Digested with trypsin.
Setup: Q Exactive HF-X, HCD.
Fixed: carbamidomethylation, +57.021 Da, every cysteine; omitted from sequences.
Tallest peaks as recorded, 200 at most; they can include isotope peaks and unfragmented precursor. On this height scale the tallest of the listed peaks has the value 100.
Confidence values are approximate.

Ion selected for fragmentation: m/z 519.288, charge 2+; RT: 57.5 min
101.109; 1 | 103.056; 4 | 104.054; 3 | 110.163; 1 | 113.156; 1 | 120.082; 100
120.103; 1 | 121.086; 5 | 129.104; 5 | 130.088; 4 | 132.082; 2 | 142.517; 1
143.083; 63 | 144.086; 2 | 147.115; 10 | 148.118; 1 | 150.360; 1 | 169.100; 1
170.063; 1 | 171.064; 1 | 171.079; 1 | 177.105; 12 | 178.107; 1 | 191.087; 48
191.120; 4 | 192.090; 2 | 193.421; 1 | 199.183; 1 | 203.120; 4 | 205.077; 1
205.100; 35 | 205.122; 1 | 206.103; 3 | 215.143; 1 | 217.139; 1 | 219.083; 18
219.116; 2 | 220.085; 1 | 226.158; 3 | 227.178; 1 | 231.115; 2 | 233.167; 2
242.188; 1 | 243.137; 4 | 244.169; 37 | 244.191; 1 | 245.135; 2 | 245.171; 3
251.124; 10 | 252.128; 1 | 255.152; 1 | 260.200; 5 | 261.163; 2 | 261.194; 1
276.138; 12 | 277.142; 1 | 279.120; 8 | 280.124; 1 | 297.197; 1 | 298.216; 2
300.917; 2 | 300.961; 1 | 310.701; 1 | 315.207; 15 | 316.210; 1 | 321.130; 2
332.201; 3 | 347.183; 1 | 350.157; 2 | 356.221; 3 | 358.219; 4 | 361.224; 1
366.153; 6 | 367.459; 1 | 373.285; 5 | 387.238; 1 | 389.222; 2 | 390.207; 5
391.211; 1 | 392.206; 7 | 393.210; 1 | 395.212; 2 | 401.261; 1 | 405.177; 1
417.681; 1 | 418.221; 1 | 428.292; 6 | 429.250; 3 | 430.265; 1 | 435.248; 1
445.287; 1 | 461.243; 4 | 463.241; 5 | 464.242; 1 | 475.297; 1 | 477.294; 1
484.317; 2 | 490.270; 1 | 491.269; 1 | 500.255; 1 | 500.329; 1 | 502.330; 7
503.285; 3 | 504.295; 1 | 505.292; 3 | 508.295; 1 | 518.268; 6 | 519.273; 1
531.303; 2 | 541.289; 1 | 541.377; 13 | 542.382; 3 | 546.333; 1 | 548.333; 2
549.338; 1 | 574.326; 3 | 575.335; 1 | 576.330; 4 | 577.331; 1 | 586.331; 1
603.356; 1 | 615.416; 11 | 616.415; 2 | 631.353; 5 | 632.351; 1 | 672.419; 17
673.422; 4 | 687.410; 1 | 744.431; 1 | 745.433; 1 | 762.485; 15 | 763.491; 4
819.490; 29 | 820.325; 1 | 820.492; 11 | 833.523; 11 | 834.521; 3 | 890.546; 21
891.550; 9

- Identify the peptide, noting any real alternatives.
  SMFMLLAPK
ID confidence: very strong, 99%

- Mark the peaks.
  147.12 is y1, 244.17 is y2, 315.21 is y3, 428.29 is y4, 541.38 is y5, 672.42 is y6, 819.49 is y7, 219.08 is b2, 366.15 is b3, 129.10 is y1-H2O, 130.09 is y1-NH3, 226.16 is y2-H2O, 297.20 is y3-H2O, 191.09 is a2, 169.10 is AP internal, 199.18 is LL-CO internal, 217.14 is ML-CO internal, 227.18 is LL internal, 245.14 is ML internal, 251.12 is MF-CO internal, 279.12 is MF internal, 298.22 is LLA internal, 358.22 is MLL internal, 392.21 is FML internal, 505.29 is FMLL internal, 101.11 is imm K, 104.05 is imm M, 120.08 is imm F, 121.09 is imm F isotope, 148.12 is y1 isotope, 192.09 is a2 isotope, 220.09 is b2 isotope, 245.17 is y2 isotope, 252.13 is MF-CO internal isotope, 280.12 is MF internal isotope, 316.21 is y3 isotope, 393.21 is FML internal isotope, 542.38 is y5 isotope, 673.42 is y6 isotope, 820.49 is y7 isotope
Further peaks fit a co-eluting peptide: FGAFIEIIK (2+), giving 205.10 is b2, 260.20 is y2, 276.14 is b3, 373.29 is y3, 502.33 is y4, 615.42 is y5, 762.49 is y6, 833.52 is y7, 890.55 is y8